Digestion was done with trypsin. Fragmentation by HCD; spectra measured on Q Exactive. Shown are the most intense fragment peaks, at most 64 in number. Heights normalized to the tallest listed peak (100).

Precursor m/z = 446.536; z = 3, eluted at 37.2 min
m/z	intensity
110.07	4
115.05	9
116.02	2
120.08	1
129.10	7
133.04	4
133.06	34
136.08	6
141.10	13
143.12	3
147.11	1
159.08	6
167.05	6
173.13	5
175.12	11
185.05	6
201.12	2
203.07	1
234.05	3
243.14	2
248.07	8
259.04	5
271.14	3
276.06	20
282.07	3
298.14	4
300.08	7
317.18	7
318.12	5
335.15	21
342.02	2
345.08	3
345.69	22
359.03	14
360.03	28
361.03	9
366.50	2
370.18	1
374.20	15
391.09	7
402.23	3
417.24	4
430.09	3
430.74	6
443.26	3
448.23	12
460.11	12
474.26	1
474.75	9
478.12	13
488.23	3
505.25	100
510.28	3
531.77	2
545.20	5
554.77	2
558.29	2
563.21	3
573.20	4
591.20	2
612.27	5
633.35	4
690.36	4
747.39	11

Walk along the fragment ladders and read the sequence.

The 3+ precursor at m/z 446.536 corresponds to a neutral mass of 1336.586 Da.

y ions, from the C-terminus, starting at water plus a proton (19.018):
y1 175.12: +156.10 = R
y2 335.15: +160.03 = C(+57.02)
y3 448.23: +113.08 = L/I
y4 505.25: +57.02 = G
y? 747.39: +242.14 = possibly E + L/I, or K + N (order not shown)
Between the last y ion and the whole peptide (MH+): 590.20 = a gap that this step does not resolve

We read the b series from the N-terminus, starting from a proton (1.007):
b2 276.06: +275.05 = possibly C(+57.02) + D (order not shown)
b3 391.09: +115.03 = D
b4 478.12: +87.03 = S
b5 591.20: +113.08 = L/I

These singly charged ions give only part of the sequence: [275.05 Da]DSL[242.14 Da]GLC[Carbamidomethyl]R. Each L may be isoleucine.

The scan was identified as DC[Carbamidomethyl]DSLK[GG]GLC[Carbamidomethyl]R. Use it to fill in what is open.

275.05: DC[Carbamidomethyl], 275.058 by calculation
242.14: K[GG], 242.138 by calculation
Whole peptide: calculated 1336.586 Da, measured 1336.586.

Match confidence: 0.99
Annotated peaks: 175.12 = y1, 335.15 = y2, 448.23 = y3, 505.25 = y4, 747.39 = y5, 374.20 = y5++, 430.74 = y6++, 474.26 = y7++, 531.77 = y8++, 276.06 = b2, 391.09 = b3, 478.12 = b4, 591.20 = b5, 318.12 = y2-NH3, 488.23 = y4-NH3, 460.11 = b4-H2O, 573.20 = b5-H2O, 248.07 = a2, 563.21 = a5, 173.13 = int. SL-CO, 185.05 = int. DS-H2O, 201.12 = int. SL, 203.07 = int. DS, 443.26 = int. SLK[GG], 558.29 = int. DSLK[GG], 133.04 = imm C(cam)